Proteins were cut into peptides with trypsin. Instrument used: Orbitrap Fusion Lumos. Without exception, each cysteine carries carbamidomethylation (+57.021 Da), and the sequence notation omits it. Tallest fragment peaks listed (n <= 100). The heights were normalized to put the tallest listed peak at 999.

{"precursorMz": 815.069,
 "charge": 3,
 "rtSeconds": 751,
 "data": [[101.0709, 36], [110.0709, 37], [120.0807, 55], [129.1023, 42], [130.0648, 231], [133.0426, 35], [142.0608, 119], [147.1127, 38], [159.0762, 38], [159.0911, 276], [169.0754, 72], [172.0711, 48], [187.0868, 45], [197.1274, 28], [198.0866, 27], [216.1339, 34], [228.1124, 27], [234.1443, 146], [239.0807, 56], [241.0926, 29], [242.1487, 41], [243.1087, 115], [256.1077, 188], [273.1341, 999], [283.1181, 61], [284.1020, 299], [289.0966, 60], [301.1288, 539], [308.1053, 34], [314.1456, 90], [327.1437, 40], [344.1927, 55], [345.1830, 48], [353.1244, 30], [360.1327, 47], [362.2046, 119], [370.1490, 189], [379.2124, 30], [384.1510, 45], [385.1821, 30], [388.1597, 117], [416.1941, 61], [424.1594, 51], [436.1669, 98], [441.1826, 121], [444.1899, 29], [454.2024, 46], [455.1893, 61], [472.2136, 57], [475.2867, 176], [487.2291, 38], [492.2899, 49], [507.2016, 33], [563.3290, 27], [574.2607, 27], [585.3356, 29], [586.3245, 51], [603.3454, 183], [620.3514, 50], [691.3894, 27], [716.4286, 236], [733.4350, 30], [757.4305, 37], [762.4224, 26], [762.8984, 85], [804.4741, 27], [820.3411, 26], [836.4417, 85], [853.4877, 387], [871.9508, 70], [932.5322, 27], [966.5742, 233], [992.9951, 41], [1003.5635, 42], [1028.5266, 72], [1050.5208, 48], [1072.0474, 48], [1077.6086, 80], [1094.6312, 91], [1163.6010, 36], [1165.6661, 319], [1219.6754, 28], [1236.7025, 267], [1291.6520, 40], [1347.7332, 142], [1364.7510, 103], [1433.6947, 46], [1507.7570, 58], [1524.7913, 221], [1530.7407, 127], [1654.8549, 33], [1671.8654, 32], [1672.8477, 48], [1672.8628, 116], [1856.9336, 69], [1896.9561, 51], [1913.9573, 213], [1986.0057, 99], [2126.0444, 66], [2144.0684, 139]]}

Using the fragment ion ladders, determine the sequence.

With m/z 815.069 and charge 3+, the precursor has a neutral mass of 2442.185 Da.

y series, C-terminal residue first, counted from water plus a proton (19.018):
y1 147.1127: +128.0949 = K
y2 234.1443: +87.0316 = S
y3 362.2046: +128.0603 = Q
y4 475.2867: +113.0821 = L/I
y5 603.3454: +128.0587 = Q
y6 716.4286: +113.0832 = L/I
y7 853.4877: +137.0591 = H
y8 966.5742: +113.0865 = L/I
y9 1094.6312: +128.0570 = Q
y10 1165.6661: +71.0349 = A
y11 1236.7025: +71.0364 = A
y12 1364.7510: +128.0485 = Q
y13 1524.7913: +160.0403 = C(+57.02)
y14 1671.8654: +147.0741 = F
y16 1856.9336: +185.0682 = a gap that could be A + N, or G + Q
y17 1913.9573: +57.0237 = G
Difference between MH+ and the last y ion: 529.24 = a gap, left open

Reading the b ions from the N-terminus, with a proton (1.007) as the start:
b2 301.1288: +300.1215 = a gap that could be H + Y, or N + W
b3 388.1597: +87.0309 = S

Across the two ladders, b 388.1597 to the complement of y 1913.9573: 142.08 = tentatively A + A

That gives [gap 300.1215]S[gap 142.08]G[gap 185.0682]FCQAAQLHLQLQSK; these steps do not settle the rest. I and L are not distinguished.

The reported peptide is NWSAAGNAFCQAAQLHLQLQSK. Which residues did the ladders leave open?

- NW: calculated 300.122, observed 300.1215
- AA: calculated 142.074, observed 142.08
- NA: calculated 185.080, observed 185.0682
The whole peptide comes to 2442.186 Da, against 2442.185 measured.

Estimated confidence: 0.99
Marked peaks: 101.0709 [immonium Q], 110.0709 [immonium H], 120.0807 [immonium F], 129.1023 [y1-H2O], 133.0426 [immonium C(cam)], 147.1127 [y1], 159.0762 [internal-SA], 159.0911 [immonium W], 172.0711 [internal-GN], 216.1339 [y2-H2O], 234.1443 [y2], 242.1487 [internal-QL], 243.1087 [internal-AGN], 273.1341 [a2], 283.1181 [b2-H2O], 284.1020 [b2-NH3], 289.0966 [internal-CQ], 301.1288 [b2], 308.1053 [internal-FC], 314.1456 [internal-AAGN], 344.1927 [y3-H2O], 360.1327 [internal-CQA], 362.2046 [y3], 370.1490 [b3-H2O], 388.1597 [b3], 416.1941 [internal-WSAA], 436.1669 [internal-FCQ], 441.1826 [b4-H2O], 475.2867 [y4], 492.2899 [internal-QLHL], 507.2016 [internal-AFCQ], 585.3356 [y5-H2O], 586.3245 [y5-NH3], 603.3454 [y5], 716.4286 [y6], 762.8984 [y13^2], 836.4417 [y14^2], 853.4877 [y7], 871.9508 [y15^2], 966.5742 [y8], 992.9951 [y18^2], 1028.5266 [y19^2], 1072.0474 [y20^2], 1077.6086 [y9-NH3], 1094.6312 [y9], 1165.6661 [y10], 1219.6754 [y11-NH3], 1236.7025 [y11], 1347.7332 [y12-NH3], 1364.7510 [y12], 1507.7570 [y13-NH3], 1524.7913 [y13], 1671.8654 [y14], 1856.9336 [y16], 1913.9573 [y17], 2126.0444 [y20-NH3]